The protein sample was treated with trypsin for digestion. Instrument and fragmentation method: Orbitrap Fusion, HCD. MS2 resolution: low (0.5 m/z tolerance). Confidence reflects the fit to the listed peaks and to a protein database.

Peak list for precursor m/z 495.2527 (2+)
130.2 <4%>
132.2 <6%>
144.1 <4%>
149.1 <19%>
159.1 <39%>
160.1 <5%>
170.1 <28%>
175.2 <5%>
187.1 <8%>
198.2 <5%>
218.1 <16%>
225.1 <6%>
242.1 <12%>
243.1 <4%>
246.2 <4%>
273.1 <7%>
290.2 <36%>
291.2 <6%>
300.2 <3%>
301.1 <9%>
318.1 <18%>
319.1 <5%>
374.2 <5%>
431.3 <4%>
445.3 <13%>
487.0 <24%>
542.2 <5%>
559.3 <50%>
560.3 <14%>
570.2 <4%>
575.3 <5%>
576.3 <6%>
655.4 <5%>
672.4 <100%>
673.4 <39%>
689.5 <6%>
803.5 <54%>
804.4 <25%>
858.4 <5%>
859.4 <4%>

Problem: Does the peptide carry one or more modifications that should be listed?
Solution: None.

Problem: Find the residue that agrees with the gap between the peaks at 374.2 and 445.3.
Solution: The gap amounts to 71.1; the matching residue is alanine (A) at residue mass 71.0.

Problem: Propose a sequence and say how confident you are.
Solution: WMINAQAR (very high, 99%)

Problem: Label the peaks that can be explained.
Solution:
175.2 → y1
246.2 → y2
290.2 → a2
300.2 → b2-H2O
301.1 → b2-NH3
318.1 → b2
374.2 → y3
431.3 → b3
445.3 → y4
542.2 → y5-NH3
559.3 → y5
560.3 → y5 iso1
655.4 → y6-NH3
672.4 → y6
673.4 → y6 iso1
803.5 → y7
804.4 → y7 iso1

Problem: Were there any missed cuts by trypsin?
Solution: Zero missed sites.

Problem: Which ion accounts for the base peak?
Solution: The signal at m/z 672.4 is annotated y6: the last 6 residues (INAQAR), charge 1+.